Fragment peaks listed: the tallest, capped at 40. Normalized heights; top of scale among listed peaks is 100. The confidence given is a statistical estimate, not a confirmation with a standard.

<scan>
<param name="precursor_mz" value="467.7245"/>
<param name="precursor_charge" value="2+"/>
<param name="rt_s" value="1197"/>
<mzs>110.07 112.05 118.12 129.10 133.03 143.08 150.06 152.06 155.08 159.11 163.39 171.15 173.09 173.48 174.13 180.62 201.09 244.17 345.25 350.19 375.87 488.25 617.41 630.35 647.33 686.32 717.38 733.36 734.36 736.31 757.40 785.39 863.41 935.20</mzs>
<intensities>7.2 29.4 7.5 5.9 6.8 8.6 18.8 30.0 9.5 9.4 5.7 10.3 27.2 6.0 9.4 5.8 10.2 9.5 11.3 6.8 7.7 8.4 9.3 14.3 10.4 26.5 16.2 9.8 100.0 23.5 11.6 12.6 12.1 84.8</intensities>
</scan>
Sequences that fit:
* AESGRGQVM (0.99)
Modified residues: none
Formula: C36H63N13O14S
Theoretical neutral mass: 933.4338 Da
Share of listed intensity explained: 39%
Backbone bonds with an ion: 5 of 8
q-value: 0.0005
From protein: Interleukin-32 (IL32, P24001)
Residues: 78-86
Taxon: Homo sapiens
Precursor neutral mass: 933.434 Da
Fragment annotation: [(150.06, "y1"), (647.33, "y6"), (734.36, "y7"), (863.41, "y8"), (201.09, "b2"), (686.32, "b7"), (785.39, "b8"), (173.09, "a2"), (757.40, "a8")]

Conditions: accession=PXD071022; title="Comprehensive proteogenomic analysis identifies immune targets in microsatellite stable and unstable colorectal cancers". The sample was obtained from Homo sapiens. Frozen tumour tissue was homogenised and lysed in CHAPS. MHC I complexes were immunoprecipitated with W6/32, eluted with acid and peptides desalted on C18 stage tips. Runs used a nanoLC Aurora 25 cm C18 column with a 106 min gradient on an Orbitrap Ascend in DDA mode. Conditions of this sample: material: primary tumor tissue (sigmoid colon); clinical group: colon adenocarcinoma; extract: HLA class I peptides (W6/32 immunoprecipitation). Was there a digestion step? No, the peptides were measured without protease treatment. Acquisition instrument: Orbitrap Ascend.